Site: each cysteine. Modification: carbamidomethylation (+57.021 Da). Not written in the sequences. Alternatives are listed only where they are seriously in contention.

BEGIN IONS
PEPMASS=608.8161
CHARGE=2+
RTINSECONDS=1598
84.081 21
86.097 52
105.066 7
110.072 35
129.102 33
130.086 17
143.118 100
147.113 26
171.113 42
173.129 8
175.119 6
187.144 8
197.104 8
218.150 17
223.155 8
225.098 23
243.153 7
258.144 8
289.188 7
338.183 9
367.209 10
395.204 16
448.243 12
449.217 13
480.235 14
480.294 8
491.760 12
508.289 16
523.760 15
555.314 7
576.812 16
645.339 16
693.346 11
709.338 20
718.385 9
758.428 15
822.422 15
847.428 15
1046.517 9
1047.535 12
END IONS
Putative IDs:
1. GISHILM[+15.9949]CAAK, almost certain
Molecular formula: C51H89N15O15S2
Calculated mass: 1215.6104 Da
Mass error: +6.0 ppm
Share of listed intensity explained: 82%
Backbone bonds with an ion: 8 of 10
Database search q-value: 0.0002
Measured neutral mass: 1215.618 Da
Order not fixed by the main ion series: G1-I2, L6-M7
Explained peaks: y1 147.113; y2 218.150; y3 289.188; y4 449.217; y6 709.338; y7 822.422; y9 1046.517; y9++ 523.760; b2 171.113; b3 258.144; b4 395.204; b5 508.289; y1-H2O 129.102; y1-NH3 130.086; y6-CH4SO 645.339; y7-CH4SO 758.428; y9-CH4SO++ 491.760; a2 143.118; a4 367.209; a5 480.294; p-CH4SO++ 576.812; internal-SH-CO 197.104; internal-SH 225.098; internal-ISH 338.183; Imm-K-NH3 84.081; Imm-L/I 86.097; Imm-H 110.072

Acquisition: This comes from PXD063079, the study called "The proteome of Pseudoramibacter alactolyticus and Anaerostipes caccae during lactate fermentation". Species in the dataset: Anaerostipes caccae and Pseudoramibacter alactolyticus. Sample conditions: material: cells; time: mid-exponential phase. Proteins were cut into peptides with trypsin. Instrument: Q Exactive; fragmentation: HCD.